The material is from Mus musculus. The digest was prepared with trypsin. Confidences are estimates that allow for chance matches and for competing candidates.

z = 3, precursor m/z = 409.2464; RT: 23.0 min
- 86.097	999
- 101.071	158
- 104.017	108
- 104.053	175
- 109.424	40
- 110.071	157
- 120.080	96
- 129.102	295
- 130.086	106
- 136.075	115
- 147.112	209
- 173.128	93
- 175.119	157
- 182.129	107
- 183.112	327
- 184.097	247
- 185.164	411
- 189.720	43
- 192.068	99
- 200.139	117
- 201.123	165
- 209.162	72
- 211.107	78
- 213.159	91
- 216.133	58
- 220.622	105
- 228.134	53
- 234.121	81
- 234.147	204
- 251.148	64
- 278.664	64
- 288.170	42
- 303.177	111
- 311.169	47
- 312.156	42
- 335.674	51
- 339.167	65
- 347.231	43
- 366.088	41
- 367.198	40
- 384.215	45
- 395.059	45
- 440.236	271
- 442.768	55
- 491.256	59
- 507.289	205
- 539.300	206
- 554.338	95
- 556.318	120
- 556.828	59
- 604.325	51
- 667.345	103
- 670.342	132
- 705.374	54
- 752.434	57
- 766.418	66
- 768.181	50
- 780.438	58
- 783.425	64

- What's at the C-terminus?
  The residue is lysine (K).

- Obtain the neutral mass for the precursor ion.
  1224.717 Da, i.e. (m/z − 1.00728) × 3.

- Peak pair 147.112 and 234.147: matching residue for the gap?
  Observed difference: 87.035. Matching residue: serine (S). Residue mass: 87.032.

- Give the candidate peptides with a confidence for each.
  LVENRPVALSK (confidence 99%)

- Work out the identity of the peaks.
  {"86.097": "imm L/I", "185.164": "a2", "129.102": "y1-18", "147.112": "y1", "507.289": "y9(2+)", "234.147": "y2", "201.123": "y4-17(2+)", "130.086": "y1-17", "213.159": "b2", "556.828": "y10(2+)", "216.133": "y2-18", "442.768": "y8(2+)", "347.231": "y3"}
Apparently also in the isolation window: QVQSLMVHQR (3+, m/z 409.22): y1 175.119, b2 228.134, y2 303.177, y3 440.236, y4 539.300, y5 670.342, y6 783.425